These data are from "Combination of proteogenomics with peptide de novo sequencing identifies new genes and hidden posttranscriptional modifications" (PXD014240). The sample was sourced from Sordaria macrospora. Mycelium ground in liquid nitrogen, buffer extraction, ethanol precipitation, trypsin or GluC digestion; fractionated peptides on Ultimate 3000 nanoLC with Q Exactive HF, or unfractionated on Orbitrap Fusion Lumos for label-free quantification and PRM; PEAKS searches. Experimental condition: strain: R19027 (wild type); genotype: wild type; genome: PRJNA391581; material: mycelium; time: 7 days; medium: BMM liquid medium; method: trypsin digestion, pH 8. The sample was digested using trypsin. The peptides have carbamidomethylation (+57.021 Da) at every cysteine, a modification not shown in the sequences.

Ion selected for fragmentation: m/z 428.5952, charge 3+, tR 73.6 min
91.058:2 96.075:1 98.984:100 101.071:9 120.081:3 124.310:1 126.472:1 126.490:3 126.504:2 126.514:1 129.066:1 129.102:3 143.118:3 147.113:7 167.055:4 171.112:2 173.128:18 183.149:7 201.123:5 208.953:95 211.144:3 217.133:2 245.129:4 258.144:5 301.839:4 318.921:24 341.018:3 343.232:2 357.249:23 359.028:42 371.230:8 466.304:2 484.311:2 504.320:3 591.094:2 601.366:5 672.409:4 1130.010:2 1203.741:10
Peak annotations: 357.249 is y3, 173.128 is a2, 101.071 is imm Q, 371.230 is b4, 147.113 is y1, 258.144 is b3, 201.123 is b2, 601.366 is y5, 672.409 is y6, 120.081 is imm F, 504.320 is y4, 129.102 is y1-H2O, 466.304 is b5-H2O, 484.311 is b5, 343.232 is a4
Possible sequences: {"TVGLLQAPFPIK": "99%"}
Formula: C62H102N14O15
Monoisotopic mass: 1282.7649 Da
Explained intensity: 24%
Bond coverage: 9 of 11
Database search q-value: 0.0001
Protein's organism: Sordaria macrospora
Precursor neutral mass: 1282.764 Da
Stretches of unproven order: T1-V2, P10-I11